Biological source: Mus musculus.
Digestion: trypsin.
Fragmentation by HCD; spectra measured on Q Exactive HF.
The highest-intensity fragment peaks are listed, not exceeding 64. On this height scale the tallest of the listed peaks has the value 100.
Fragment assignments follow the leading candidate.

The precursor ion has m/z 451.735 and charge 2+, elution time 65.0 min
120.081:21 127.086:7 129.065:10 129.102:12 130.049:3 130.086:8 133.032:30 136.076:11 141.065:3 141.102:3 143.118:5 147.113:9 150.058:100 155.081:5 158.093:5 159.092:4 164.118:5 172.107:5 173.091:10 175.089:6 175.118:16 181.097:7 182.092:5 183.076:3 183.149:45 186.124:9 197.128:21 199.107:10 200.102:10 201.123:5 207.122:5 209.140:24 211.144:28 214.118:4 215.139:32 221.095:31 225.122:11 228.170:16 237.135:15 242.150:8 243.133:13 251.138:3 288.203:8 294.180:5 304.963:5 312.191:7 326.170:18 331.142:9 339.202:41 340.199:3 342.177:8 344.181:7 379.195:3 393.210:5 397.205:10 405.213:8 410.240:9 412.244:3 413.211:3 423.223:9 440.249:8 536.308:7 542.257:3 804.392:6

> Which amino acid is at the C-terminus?
M (methionine).

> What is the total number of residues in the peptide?
8 amino acid residues.

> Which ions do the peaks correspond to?
y1	150.058
y2	221.095
b2	243.133
b3	344.181
y3-H2O	331.142
y5-NH3	542.257
b2-H2O	225.122
b3-H2O	326.170
b4-H2O	423.223
b5-H2O	536.308
a2	215.139
internal LTP-H2O	294.180
internal LTP	312.191
internal PLQ	339.202
internal PLQA	410.240
internal TPLQ	440.249

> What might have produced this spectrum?
ELTPLQAM
Est. probability: 95%

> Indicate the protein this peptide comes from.
WW domain-binding protein 11 (Wbp11, Q923D5), residues 326 to 333.

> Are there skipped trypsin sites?
Missed cleavages: none.